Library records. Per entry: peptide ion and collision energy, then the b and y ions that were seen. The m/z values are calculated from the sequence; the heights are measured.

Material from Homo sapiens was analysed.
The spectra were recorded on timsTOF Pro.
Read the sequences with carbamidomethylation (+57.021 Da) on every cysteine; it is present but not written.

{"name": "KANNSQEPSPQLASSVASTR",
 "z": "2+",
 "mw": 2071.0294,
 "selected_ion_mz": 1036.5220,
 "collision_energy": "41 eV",
 "ions": {"363.199": [0.90, "y3"], "533.304": [0.25, "y5"], "643.316": [0.25, "b6"], "772.358": [0.98, "b7"], "778.405": [0.50, "y8"], "1116.601": [0.52, "y11"], "1203.633": [1.00, "y12"], "1300.686": [0.25, "y13"]}}

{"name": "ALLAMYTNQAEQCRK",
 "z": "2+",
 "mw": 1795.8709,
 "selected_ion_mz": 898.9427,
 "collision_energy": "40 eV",
 "ions": {"298.213": [0.15, "b3"], "369.250": [1.00, "b4"], "500.290": [0.67, "b5"], "591.303": [0.61, "y4"], "663.353": [0.49, "b6"], "720.346": [0.11, "y5"], "764.401": [0.17, "b7"], "791.383": [0.54, "y6"], "919.441": [0.58, "y7"], "1033.484": [0.11, "y8"], "1134.532": [0.11, "y9"], "1428.636": [0.11, "y11"], "1499.673": [0.12, "y12"]}}

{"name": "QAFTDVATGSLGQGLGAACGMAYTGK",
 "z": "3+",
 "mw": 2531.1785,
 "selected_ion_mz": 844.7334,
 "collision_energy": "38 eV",
 "ions": {"305.182": [1.00, "y3"], "347.171": [0.66, "b3"], "444.191": [0.56, "y8^2"], "448.219": [0.36, "b4"], "468.245": [0.58, "y4"], "479.710": [0.50, "y9^2"], "539.282": [0.38, "y5"], "563.246": [0.51, "b5"], "628.792": [0.43, "y13^2"], "662.314": [0.30, "b6"], "670.323": [0.16, "y6"], "692.821": [0.57, "y14^2"], "727.344": [0.52, "y7"], "733.352": [0.41, "b7"], "777.874": [0.41, "y16^2"], "834.399": [0.24, "b8"], "887.375": [0.36, "y8"], "891.421": [0.70, "b9"], "935.943": [0.35, "y20^2"], "958.412": [0.50, "y9"], "978.453": [0.18, "b10"], "1029.449": [0.37, "y10"], "1086.471": [0.47, "y11"], "1091.537": [0.36, "b11"], "1148.558": [0.30, "b12"], "1199.555": [0.48, "y12"], "1256.576": [0.42, "y13"], "1276.617": [0.38, "b13"], "1333.638": [0.50, "b14"], "1384.635": [0.08, "y14"], "1441.656": [0.26, "y15"], "1446.722": [0.49, "b15"], "1503.744": [0.21, "b16"], "1574.781": [0.24, "b17"]}}

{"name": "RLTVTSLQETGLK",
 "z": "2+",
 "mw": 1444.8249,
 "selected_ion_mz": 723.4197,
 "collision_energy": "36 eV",
 "ions": {"260.197": [0.70, "y2"], "317.218": [0.43, "y3"], "371.240": [0.49, "b3"], "418.266": [1.00, "y4"], "547.309": [0.55, "y5"], "571.356": [0.44, "b5"], "658.388": [0.39, "b6"], "675.367": [0.46, "y6"], "771.472": [0.41, "b7"], "788.451": [0.21, "y7"], "899.531": [0.61, "b8"], "976.531": [0.10, "y9"], "1028.573": [0.37, "b9"], "1075.599": [0.22, "y10"], "1129.621": [0.40, "b10"], "1186.643": [0.20, "b11"], "1289.731": [0.30, "y12"], "1299.727": [0.47, "b12"]}}

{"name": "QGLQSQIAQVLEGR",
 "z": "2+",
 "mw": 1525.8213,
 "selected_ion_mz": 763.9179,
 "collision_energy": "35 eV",
 "ions": {"299.171": [0.69, "b3"], "361.183": [0.42, "y3"], "427.230": [0.16, "b4"], "474.267": [0.86, "y4"], "514.262": [0.38, "b5"], "573.336": [0.76, "y5"], "642.321": [0.38, "b6"], "701.394": [0.37, "y6"], "755.405": [0.84, "b7"], "772.431": [1.00, "y7"], "826.442": [0.56, "b8"], "885.515": [0.78, "y8"], "1013.574": [0.10, "y9"], "1053.569": [0.11, "b10"], "1100.606": [0.67, "y10"], "1166.653": [0.36, "b11"], "1228.664": [0.49, "y11"], "1295.695": [0.26, "b12"], "1341.749": [0.10, "y12"], "1398.770": [0.39, "y13"]}}

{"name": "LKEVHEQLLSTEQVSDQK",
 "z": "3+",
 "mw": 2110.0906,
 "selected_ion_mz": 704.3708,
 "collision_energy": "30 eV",
 "ions": {"275.171": [0.06, "y2"], "390.198": [0.16, "y3"], "432.732": [0.33, "b7^2"], "467.727": [0.27, "y8^2"], "470.297": [0.34, "b4"], "477.230": [0.42, "y4"], "489.274": [0.65, "b8^2"], "511.243": [0.30, "y9^2"], "545.816": [0.58, "b9^2"], "567.786": [0.45, "y10^2"], "576.299": [0.38, "y5"], "589.332": [0.25, "b10^2"], "607.356": [0.06, "b5"], "624.328": [0.06, "y11^2"], "639.856": [0.27, "b11^2"], "704.357": [0.68, "y6"], "704.378": [1.00, "b12^2"], "736.399": [0.31, "b6"], "768.407": [0.14, "b13^2"], "817.941": [0.27, "b14^2"], "833.400": [0.14, "y7"], "861.457": [0.56, "b15^2"], "864.457": [0.08, "b7"], "918.971": [0.48, "b16^2"], "934.448": [0.28, "y8"], "935.463": [0.29, "y16^2"], "977.541": [0.61, "b8"], "983.000": [0.29, "b17^2"], "999.511": [0.21, "y17^2"], "1021.480": [0.76, "y9"], "1090.625": [0.29, "b9"], "1134.564": [0.36, "y10"], "1247.648": [0.16, "y11"], "1278.705": [0.16, "b11"], "1375.706": [0.06, "y12"]}}

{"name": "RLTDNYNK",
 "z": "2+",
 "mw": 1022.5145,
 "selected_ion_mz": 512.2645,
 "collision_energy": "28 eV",
 "ions": {"261.156": [0.23, "y2"], "486.267": [0.45, "b4"], "600.310": [1.00, "b5"], "653.289": [0.07, "y5"], "763.373": [0.57, "b6"], "877.416": [0.06, "b7"]}}

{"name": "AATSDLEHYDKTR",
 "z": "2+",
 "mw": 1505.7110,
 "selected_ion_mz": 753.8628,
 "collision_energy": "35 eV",
 "ions": {"404.262": [0.50, "y3"], "519.289": [0.71, "y4"], "682.352": [0.52, "y5"], "688.315": [0.21, "b7"], "819.411": [1.00, "y6"], "948.453": [0.22, "y7"], "988.437": [0.10, "b9"], "1061.537": [0.09, "y8"], "1231.559": [0.38, "b11"], "1263.596": [0.40, "y10"]}}

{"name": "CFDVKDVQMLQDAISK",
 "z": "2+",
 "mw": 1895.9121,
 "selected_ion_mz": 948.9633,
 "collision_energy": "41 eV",
 "ions": {"418.266": [1.00, "y4"], "522.202": [0.50, "b4"], "661.352": [0.11, "y6"], "905.476": [0.54, "y8"], "1123.491": [0.15, "b9"], "1375.725": [0.29, "y12"], "1479.661": [0.12, "b12"]}}

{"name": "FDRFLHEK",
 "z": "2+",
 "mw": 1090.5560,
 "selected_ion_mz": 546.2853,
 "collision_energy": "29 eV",
 "ions": {"413.214": [0.56, "y3"], "419.204": [0.89, "b3"], "526.298": [0.57, "y4"], "679.356": [0.57, "b5"], "816.415": [0.29, "b6"], "829.468": [0.24, "y6"], "944.495": [0.43, "y7"], "945.458": [1.00, "b7"]}}

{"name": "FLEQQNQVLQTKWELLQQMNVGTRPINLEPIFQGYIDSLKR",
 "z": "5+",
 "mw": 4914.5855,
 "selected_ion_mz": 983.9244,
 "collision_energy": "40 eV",
 "ions": {"261.160": [0.23, "b2"], "366.224": [0.33, "y6^2"], "390.202": [0.41, "b3"], "503.330": [0.07, "y4"], "518.261": [0.18, "b4"], "613.830": [0.82, "y10^2"], "618.357": [0.51, "y5"], "646.320": [0.34, "b5"], "670.372": [0.17, "y11^2"], "718.898": [0.27, "y12^2"], "731.441": [0.08, "y6"], "888.421": [0.20, "b7"], "894.504": [0.07, "y7"], "951.526": [1.00, "y8"], "953.525": [0.20, "y16^2"], "987.489": [0.52, "b8"], "1000.036": [0.25, "b16^2"], "1064.065": [0.64, "b17^2"], "1079.584": [0.14, "y9"], "1100.573": [0.48, "b9"], "1130.626": [0.16, "y19^2"], "1159.137": [0.07, "y20^2"], "1193.615": [0.14, "b19^2"], "1226.653": [0.16, "y10"], "1265.693": [0.35, "y22^2"], "1300.171": [0.24, "b21^2"], "1328.681": [0.31, "b22^2"], "1329.680": [0.07, "b11"], "1331.213": [0.42, "y23^2"], "1339.737": [0.07, "y11"], "1436.790": [0.24, "y12"]}}

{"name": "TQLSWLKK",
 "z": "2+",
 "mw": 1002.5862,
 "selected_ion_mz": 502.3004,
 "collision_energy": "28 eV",
 "ions": {"230.114": [0.86, "b2"], "275.208": [0.77, "y2"], "388.292": [0.28, "y3"], "430.230": [0.56, "b4"], "574.371": [0.70, "y4"], "616.309": [0.23, "b5"], "661.403": [1.00, "y5"], "774.487": [0.58, "y6"], "902.546": [0.65, "y7"]}}

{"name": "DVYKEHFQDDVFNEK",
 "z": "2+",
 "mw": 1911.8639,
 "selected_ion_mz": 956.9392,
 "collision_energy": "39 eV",
 "ions": {"378.166": [0.24, "b3"], "390.198": [0.44, "y3"], "506.261": [1.00, "b4"], "537.267": [0.67, "y4"], "635.304": [0.48, "b5"], "636.335": [0.10, "y5"], "751.362": [0.66, "y6"], "772.362": [0.41, "b6"], "1047.489": [0.14, "b8"], "1141.516": [0.22, "y9"], "1162.516": [0.80, "b9"], "1278.575": [0.28, "y10"], "1376.612": [0.59, "b11"], "1407.618": [0.41, "y11"]}}

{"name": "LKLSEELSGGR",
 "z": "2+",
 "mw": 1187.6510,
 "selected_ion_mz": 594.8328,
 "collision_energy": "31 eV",
 "ions": {"242.186": [0.79, "b2"], "289.162": [0.34, "y3"], "355.270": [0.55, "b3"], "376.194": [0.09, "y4"], "442.302": [0.54, "b4"], "489.278": [0.66, "y5"], "618.321": [0.33, "y6"], "700.388": [0.33, "b6"], "747.363": [0.38, "y7"], "834.395": [0.72, "y8"], "947.479": [1.00, "y9"], "1014.547": [0.44, "b10"], "1075.574": [0.21, "y10"]}}